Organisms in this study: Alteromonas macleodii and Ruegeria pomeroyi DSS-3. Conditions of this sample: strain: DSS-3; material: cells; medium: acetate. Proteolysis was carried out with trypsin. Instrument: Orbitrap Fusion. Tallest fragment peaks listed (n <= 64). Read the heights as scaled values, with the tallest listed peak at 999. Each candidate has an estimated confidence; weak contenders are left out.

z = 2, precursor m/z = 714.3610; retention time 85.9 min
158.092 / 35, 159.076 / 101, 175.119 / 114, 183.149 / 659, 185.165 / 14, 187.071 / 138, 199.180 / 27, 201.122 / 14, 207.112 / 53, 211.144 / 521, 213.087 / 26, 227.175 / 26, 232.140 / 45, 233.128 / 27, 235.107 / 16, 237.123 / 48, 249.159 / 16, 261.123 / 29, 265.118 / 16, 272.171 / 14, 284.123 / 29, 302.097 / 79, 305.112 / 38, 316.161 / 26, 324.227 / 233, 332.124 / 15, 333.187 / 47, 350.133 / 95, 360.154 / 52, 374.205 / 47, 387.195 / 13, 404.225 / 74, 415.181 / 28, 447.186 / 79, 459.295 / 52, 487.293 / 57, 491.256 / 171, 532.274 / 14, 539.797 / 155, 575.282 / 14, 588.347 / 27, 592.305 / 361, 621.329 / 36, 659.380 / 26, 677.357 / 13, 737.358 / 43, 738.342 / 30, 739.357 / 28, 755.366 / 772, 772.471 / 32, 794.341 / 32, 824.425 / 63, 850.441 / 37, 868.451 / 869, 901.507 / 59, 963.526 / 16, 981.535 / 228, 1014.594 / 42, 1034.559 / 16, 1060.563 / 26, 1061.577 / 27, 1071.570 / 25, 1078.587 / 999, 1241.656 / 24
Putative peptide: DAYPILYTSATGR [firm, 99%]
Chemical formula: C64H98N16O21
Precursor error: -1.3 ppm
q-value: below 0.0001
Taxon: Ruegeria pomeroyi
Order not shown by the fragments: D1-A2
Fragment matches:
158.092 / 35 y1-NH3, 159.076 / 101 a2, 175.119 / 114 y1, 183.149 / 659 int(PI-CO), 185.165 / 14 ?, 187.071 / 138 b2, 199.180 / 27 int(IL-CO), 201.122 / 14 ?, 207.112 / 53 int(AY-CO), 211.144 / 521 int(PI), 213.087 / 26 ?, 227.175 / 26 int(IL), 232.140 / 45 y2, 233.128 / 27 int(YP-CO), 235.107 / 16 int(AY), 237.123 / 48 int(YT-CO), 249.159 / 16 ?, 261.123 / 29 int(YP), 265.118 / 16 int(YT), 272.171 / 14 ?, 284.123 / 29 ?, 302.097 / 79 ?, 305.112 / 38 ?, 316.161 / 26 y3-NH3, 324.227 / 233 int(PIL), 332.124 / 15 b3-H2O, 333.187 / 47 y3, 350.133 / 95 b3, 360.154 / 52 ?, 374.205 / 47 int(YPI), 387.195 / 13 y4-NH3, 404.225 / 74 y4, 415.181 / 28 ?, 447.186 / 79 b4, 459.295 / 52 ?, 487.293 / 57 int(YPIL), 491.256 / 171 y5, 532.274 / 14 ?, 539.797 / 155 y10++, 575.282 / 14 y6-NH3, 588.347 / 27 ?, 592.305 / 361 y6, 621.329 / 36 y11++, 659.380 / 26 ?, 677.357 / 13 ?, 737.358 / 43 y7-H2O, 738.342 / 30 y7-NH3, 739.357 / 28 ?, 755.366 / 772 y7, 772.471 / 32 ?, 794.341 / 32 ?, 824.425 / 63 ?, 850.441 / 37 y8-H2O, 868.451 / 869 y8, 901.507 / 59 ?, 963.526 / 16 y9-H2O, 981.535 / 228 y9, 1014.594 / 42 ?, 1034.559 / 16 ?, 1060.563 / 26 ?, 1061.577 / 27 ?, 1071.570 / 25 ?, 1078.587 / 999 y10, 1241.656 / 24 y11